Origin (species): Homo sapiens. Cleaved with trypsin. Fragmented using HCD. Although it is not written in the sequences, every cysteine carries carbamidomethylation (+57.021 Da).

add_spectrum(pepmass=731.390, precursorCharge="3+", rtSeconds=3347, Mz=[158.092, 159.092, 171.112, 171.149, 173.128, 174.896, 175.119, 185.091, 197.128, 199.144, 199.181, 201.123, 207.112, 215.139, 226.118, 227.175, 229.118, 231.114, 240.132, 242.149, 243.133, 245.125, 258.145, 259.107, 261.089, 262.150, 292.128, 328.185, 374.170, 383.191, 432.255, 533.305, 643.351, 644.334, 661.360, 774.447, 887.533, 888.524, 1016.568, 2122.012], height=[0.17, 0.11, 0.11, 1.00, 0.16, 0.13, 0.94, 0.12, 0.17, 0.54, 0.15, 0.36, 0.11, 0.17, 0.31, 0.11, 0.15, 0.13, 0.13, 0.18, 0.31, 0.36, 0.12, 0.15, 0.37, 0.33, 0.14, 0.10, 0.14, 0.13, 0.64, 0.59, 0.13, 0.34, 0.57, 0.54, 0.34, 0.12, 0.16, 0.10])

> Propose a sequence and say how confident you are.
#1 VVEFGSLEALMELLQTGLSR: high, 99%

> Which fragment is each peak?
158.092  y1-17
171.112  int. GL
171.149  a2
173.128  int. SL-28
175.119  y1
199.144  b2
199.181  int. LL-28
201.123  int. SL
215.139  int. LE-28
227.175  int. LL
229.118  int. VE
240.132  int. GSL-18
242.149  int. LQ
243.133  int. LE
245.125  y2-17
258.145  int. GSL
261.089  int. ME
262.150  y2
292.128  int. FGS
328.185  b3
432.255  y4
533.305  y5
643.351  y6-18
644.334  y6-17
661.360  y6
774.447  y7
887.533  y8
1016.568  y9

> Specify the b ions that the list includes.
b2 and b3.

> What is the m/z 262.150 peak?
It is y2 at m/z 262.150: the last 2 residues (SR), charge 1+.

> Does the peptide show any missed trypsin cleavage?
Missed cleavages: none.

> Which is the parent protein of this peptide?
Kinesin-like protein KIF12 (KIF12, Q96FN5), residues 195 to 214.